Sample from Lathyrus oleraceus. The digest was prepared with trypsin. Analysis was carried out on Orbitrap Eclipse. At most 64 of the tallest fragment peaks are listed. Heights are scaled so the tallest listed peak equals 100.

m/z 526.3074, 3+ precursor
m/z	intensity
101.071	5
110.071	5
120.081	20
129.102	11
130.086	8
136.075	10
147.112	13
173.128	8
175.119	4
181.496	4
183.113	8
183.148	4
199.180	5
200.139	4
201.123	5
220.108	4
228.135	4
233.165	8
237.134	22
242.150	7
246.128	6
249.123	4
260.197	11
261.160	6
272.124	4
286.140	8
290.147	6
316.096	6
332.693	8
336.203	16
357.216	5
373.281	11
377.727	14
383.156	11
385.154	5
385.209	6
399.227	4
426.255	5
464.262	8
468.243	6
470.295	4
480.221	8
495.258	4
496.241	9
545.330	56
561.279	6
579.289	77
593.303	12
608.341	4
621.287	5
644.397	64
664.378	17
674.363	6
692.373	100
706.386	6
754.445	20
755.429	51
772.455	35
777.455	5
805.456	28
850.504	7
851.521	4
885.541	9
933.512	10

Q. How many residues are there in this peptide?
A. Residues: 14.

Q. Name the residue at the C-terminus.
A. It is lysine (K).

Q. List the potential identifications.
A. VHVQDLLQVGDLLK
Posterior probability: 0.99

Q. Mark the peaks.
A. 147.112 = y1 | 260.197 = y2 | 373.281 = y3 | 545.330 = y5 | 644.397 = y6 | 772.455 = y7 | 885.541 = y8 | 237.134 = b2 | 336.203 = b3 | 464.262 = b4 | 579.289 = b5 | 290.147 = b5^2 | 692.373 = b6 | 805.456 = b7 | 933.512 = b8 | 129.102 = y1-H2O | 130.086 = y1-NH3 | 470.295 = y4-H2O | 754.445 = y7-H2O | 755.429 = y7-NH3 | 377.727 = y7-H2O^2 | 561.279 = b5-H2O | 674.363 = b6-H2O | 664.378 = a6 | 200.139 = int VQ-CO | 228.135 = int VQ | 242.150 = int LQ | 272.124 = int VGD | 286.140 = int GDL | 385.209 = int VGDL | 399.227 = int GDLL | 480.221 = int HVQD | 101.071 = immonium Q | 110.071 = immonium H

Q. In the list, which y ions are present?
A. y1, y2, y3, y5, y6, y7 and y8.

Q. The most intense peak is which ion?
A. Peak m/z 692.373 -> b6: the first 6 residues (VHVQDL), charge 1+.